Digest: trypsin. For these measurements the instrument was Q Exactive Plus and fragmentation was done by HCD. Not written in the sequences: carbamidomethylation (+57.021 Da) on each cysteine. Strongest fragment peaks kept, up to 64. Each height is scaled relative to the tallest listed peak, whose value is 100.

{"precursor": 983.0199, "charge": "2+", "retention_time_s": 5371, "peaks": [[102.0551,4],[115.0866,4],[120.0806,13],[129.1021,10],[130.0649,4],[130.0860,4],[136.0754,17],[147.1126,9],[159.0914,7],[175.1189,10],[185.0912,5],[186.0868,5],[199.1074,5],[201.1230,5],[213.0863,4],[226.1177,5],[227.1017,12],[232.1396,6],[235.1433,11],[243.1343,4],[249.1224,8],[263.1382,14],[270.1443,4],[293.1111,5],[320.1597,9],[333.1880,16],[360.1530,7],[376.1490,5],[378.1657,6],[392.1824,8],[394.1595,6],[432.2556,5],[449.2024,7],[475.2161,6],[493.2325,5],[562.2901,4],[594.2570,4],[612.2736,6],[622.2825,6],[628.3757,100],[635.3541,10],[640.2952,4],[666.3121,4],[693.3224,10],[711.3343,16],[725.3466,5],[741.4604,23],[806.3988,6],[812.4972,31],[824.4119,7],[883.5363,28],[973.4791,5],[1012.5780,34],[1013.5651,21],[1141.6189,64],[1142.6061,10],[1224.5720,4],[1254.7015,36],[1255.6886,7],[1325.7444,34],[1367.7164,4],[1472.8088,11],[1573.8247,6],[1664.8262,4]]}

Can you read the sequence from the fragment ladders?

In neutral form, the 2+ precursor at m/z 983.0199 has a mass of 1964.025 Da.

y ladder (C-terminus first), start = water + proton (19.018):
y1 175.1189: +156.1011 = R
y2 232.1396: +57.0207 = G
y3 333.1880: +101.0484 = T
y4 432.2556: +99.0676 = V
y6 628.3757: +196.1201 = a gap that fits P + V (order open)
y7 741.4604: +113.0847 = L/I
y8 812.4972: +71.0368 = A
y9 883.5363: +71.0391 = A
y10 1012.5780: +129.0417 = E
y11 1141.6189: +129.0409 = E
y12 1254.7015: +113.0826 = L/I
y13 1325.7444: +71.0429 = A
y14 1472.8088: +147.0644 = F
Difference between MH+ and the last y ion: 492.22 = an open gap

Beginning at a proton (1.007), read the b ions from the N-terminus:
b2 263.1382: +262.1309 = a gap that fits V + Y (order open)
b3 392.1824: +129.0442 = E
b4 493.2325: +101.0501 = T
b5 640.2952: +147.0627 = F
b6 711.3343: +71.0391 = A
b7 824.4119: +113.0776 = L/I
b? 1224.5720: +400.1601 = an open gap

Reading, N- to C-terminus: [gap 262.1309]ETFALEEAAL[gap 196.1201]VTGR (unresolved stretches are given as masses). Any L could be I.

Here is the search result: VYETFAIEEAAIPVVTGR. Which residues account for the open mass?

262.1309: VY, 262.132 by calculation
196.1201: PV, 196.121 by calculation
Calculated mass 1964.025 Da; observed 1964.025 Da.

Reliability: secure, 99%
Fragment assignments:
y_6 628.3757
y_11 1141.6189
y_12 1254.7015
y_10 1012.5780
y_13 1325.7444
y_8 812.4972
y_9 883.5363
y_7 741.4604
imm. Y 136.0754
b_6 711.3343
y_3 333.1880
b_2 263.1382
imm. F 120.0806
a_2 235.1433
y_14 1472.8088
y_1 175.1189
b_6-H2O 693.3224
internal-TFA 320.1597
internal-TF 249.1224
b_3 392.1824
b_7 824.4119
internal-ETF-H2O 360.1530
internal-ETFA 449.2024
internal-YET 394.1595
b_7-H2O 806.3988
internal-ETF 378.1657
b_5-H2O 622.2825
b_4-H2O 475.2161
y_2 232.1396
b_4 493.2325
internal-YET-H2O 376.1490
internal-VT 201.1230
internal-YE 293.1111
y_4 432.2556
b_11 1224.5720
b_5 640.2952
internal-IE 243.1343
imm. E 102.0551